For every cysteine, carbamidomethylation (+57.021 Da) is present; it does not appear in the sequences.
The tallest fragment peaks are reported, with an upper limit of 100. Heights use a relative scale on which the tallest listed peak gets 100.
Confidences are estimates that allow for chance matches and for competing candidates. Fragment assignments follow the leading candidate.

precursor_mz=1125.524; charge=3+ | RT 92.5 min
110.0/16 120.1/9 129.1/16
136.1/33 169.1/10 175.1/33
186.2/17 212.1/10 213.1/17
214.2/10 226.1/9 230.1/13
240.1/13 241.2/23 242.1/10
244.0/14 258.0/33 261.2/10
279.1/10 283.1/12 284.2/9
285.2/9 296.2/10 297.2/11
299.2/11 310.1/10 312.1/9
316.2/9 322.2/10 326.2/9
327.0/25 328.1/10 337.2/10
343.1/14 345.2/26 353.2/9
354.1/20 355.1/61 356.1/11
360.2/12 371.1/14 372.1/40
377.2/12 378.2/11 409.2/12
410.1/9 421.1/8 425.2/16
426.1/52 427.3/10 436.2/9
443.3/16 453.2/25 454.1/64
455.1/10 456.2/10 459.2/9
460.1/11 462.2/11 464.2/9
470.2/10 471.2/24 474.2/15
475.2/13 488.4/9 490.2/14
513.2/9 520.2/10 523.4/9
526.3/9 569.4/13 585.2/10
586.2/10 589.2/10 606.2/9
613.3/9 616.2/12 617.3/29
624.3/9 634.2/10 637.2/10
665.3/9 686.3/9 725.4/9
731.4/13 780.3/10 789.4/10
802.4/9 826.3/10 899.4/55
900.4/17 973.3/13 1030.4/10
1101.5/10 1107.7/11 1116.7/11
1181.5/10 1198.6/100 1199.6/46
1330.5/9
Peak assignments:
  1198.6 y12
  454.1 b4-NH3
  355.1 b3-NH3
  899.4 y9
  1199.6 y12 isotope
  372.1 b3
  136.1 imm. Y
  175.1 y1
  258.0 b2
  345.2 y3
  471.2 b4
  354.1 b3-H2O
  900.4 y9 isotope
  110.0 imm. H
  474.2 y4
  731.4 y7
  616.2 b5-H2O
  356.1 b3-NH3 isotope
  1101.5 y11
  634.2 b5
  455.1 b4-NH3 isotope
  1030.4 y10
  1181.5 y12-NH3
  780.3 b6-NH3
  585.2 y5-H2O
  606.2 a5
  802.4 y8
Candidates:
#1 QENVYYYITTLNENYHMPAMPAGAEEGIR (99%)
Modifications: none | Elemental formula: C149H220N38O48S2 | Cleavages seen: 13 of 28 | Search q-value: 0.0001

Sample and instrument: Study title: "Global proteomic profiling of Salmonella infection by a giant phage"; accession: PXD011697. The sample is from Salmonella phage SPN3US. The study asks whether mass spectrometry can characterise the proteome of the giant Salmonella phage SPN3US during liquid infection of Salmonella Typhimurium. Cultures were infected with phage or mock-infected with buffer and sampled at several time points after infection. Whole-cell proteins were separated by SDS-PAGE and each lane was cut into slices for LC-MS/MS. The peptides result from digestion with trypsin. Recorded on Orbitrap Fusion Lumos. MS2 resolution: low (0.5 m/z tolerance).